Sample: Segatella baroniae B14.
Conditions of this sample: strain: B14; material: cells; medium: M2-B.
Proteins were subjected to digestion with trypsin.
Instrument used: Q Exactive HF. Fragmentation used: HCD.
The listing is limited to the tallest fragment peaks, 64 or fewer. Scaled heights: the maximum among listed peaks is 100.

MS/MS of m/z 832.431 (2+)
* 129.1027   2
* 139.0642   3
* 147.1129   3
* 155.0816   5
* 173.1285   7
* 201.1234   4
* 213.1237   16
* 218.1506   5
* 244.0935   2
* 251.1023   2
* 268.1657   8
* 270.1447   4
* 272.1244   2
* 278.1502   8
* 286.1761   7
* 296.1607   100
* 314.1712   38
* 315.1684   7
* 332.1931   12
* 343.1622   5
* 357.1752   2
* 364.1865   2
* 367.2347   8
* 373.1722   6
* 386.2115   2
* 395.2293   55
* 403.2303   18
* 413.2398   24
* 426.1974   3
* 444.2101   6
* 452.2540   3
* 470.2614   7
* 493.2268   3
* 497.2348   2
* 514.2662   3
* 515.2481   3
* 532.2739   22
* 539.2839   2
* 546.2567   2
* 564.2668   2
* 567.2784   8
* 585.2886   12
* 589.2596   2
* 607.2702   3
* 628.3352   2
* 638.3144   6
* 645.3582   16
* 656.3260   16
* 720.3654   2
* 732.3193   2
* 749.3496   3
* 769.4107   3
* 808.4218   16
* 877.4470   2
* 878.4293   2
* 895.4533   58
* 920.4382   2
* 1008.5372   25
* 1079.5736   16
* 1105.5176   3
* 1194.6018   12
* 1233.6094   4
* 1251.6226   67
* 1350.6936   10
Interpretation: [+27.9949]-IATVGDAISYIEANAK
Assignment confidence: 85%
Elemental formula: C73H118N18O26; Calculated monoisotopic mass: 1662.8465 Da; Matched intensity: 89%; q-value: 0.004; Source protein: Acyl carrier protein (acpP, D8DXQ0); Residues: 63-78; Precursor neutral mass: 1662.847 Da
Annotated peaks:
y1-H2O	129.10
y1	147.11
y2-NH3	201.12
b2	213.12
y2	218.15
GDA internal	244.09
SY internal	251.10
VGD internal	272.12
a3	286.18
b3-H2O	296.16
b3	314.17
y3-NH3	315.17
y3	332.19
VGDA internal	343.16
GDAI internal	357.18
ISY internal	364.19
TVGD internal	373.17
b4-H2O	395.23
y4	403.23
b4	413.24
b5-H2O	452.25
b5	470.26
SYIE internal	493.23
y5-H2O	514.27
y5-NH3	515.25
y5	532.27
b6-H2O	567.28
b6	585.29
y6-NH3	628.34
b7-H2O	638.31
y6	645.36
b7	656.33
b8	769.41
y7	808.42
y8-H2O	877.45
y8-NH3	878.43
y8	895.45
y9	1008.54
y10	1079.57
y11	1194.60
y12-H2O	1233.61
y12	1251.62
y13	1350.69